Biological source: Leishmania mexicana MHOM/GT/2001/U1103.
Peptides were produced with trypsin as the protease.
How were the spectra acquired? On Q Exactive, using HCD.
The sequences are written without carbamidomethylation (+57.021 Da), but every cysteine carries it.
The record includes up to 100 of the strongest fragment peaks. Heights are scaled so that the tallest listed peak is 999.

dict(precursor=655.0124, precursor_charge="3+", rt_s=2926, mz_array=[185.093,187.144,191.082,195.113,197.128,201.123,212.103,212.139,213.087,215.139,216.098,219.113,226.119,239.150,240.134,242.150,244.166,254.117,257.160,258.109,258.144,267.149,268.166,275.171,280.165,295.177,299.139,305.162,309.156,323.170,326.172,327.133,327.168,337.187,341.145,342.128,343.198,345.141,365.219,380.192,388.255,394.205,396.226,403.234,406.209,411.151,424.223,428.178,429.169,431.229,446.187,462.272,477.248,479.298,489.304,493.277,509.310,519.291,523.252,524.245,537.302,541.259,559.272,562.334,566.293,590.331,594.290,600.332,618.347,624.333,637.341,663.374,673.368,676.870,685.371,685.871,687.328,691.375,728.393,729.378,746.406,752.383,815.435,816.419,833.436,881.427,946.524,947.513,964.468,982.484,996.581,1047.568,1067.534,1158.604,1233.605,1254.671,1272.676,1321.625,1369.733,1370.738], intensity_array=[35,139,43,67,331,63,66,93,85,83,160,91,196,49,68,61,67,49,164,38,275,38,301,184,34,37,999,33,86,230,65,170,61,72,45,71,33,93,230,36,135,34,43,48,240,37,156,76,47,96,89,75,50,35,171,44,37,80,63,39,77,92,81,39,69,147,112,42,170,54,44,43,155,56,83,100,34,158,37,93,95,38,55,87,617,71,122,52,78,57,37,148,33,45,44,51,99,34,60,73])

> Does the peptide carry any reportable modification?
No modification to report.

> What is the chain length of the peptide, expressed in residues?
It contains 17 residues.

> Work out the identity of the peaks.
275.171 = y2 +QK | 388.255 = y3 +L | 489.304 = y4 +T | 618.347 = y5 +E | 746.406 = y6 +Q | 833.436 = y7 +S | 946.524 = y8 +I | 1047.568 = y9 +T | 1272.676 = y11 +PQ | 1369.733 = y12 +P | 685.371 = y12 2+ | 327.133 = b2 +YY | 523.252 = b4 +PV | 594.290 = b5 +A | 257.160 = y2-H2O | 258.144 = y2-NH3 | 600.332 = y5-H2O | 728.393 = y6-H2O | 729.378 = y6-NH3 | 815.435 = y7-H2O | 816.419 = y7-NH3 | 1158.604 = y10-NH3 | 1254.671 = y11-H2O | 299.139 = a2 | 268.166 = internal PVA | 309.156 = internal PQT-H2O | 323.170 = internal PPQ | 327.168 = internal PQT | 343.198 = internal QTI | 345.141 = internal SQE | 365.219 = internal PVAP | 394.205 = internal APPQ | 431.229 = internal YPVA | 446.187 = internal SQET | 462.272 = internal PVAPP | 537.302 = internal PPQTI | 590.331 = internal PVAPPQ | 624.333 = internal PPQTIS | 685.871 = y12 2+ isotope | 1370.738 = y12 isotope

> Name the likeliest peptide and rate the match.
YYPVAPPQTISQETLQK
Match confidence: high, 99%
Lower-ranked matches: none

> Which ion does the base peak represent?
The ion observed at m/z 299.139 is a2. It represents the first 2 residues (YY), charge 1+, minus CO.

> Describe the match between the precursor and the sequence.
Calculated m/z: 655.0106; error: +2.8 ppm.